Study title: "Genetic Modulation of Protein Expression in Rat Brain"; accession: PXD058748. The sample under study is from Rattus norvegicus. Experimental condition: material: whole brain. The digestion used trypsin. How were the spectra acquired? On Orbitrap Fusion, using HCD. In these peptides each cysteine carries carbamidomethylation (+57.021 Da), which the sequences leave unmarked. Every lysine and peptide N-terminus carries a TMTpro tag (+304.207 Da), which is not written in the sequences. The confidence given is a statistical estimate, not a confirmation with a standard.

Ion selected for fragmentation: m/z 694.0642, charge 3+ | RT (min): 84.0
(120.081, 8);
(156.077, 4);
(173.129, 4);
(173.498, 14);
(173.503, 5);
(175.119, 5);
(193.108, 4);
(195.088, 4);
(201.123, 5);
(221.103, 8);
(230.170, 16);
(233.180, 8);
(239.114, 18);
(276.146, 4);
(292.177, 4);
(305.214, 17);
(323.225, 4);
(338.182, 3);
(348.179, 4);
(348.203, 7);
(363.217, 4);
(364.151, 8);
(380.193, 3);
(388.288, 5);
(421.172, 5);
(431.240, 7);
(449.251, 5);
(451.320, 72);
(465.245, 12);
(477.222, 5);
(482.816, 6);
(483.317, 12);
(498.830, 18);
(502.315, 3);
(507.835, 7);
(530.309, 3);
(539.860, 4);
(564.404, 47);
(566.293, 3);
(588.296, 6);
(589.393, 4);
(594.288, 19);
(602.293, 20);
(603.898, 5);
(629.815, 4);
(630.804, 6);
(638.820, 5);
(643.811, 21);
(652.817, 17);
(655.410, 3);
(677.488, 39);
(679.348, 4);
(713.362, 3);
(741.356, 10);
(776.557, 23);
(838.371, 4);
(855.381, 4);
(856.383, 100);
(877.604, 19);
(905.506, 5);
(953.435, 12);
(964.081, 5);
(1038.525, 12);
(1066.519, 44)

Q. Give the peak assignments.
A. {"451.320": "y1+", "564.404": "y2+", "677.488": "y3+", "776.557": "y4+", "877.604": "y5+", "507.835": "y6++", "465.245": "b1+", "594.288": "b2+", "741.356": "b3+", "856.383": "b4+", "953.435": "b5+", "1066.519": "b6+", "602.293": "b7++", "652.817": "b8++", "498.830": "y6-H2O++", "603.898": "y8-H2O++", "838.371": "b4-H2O+", "643.811": "b8-H2O++", "566.293": "a2+", "713.362": "a3+", "1038.525": "a6+", "173.129": "int TV-CO", "201.123": "int TV", "221.103": "int HT-H2O", "239.114": "int HT", "338.182": "int HTV", "348.203": "int PLH", "449.251": "int PLHT", "120.081": "imm. F", "305.214": "intact tag"}

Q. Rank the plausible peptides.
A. CEFDPLHTVLLK
Confidence: firm, 99%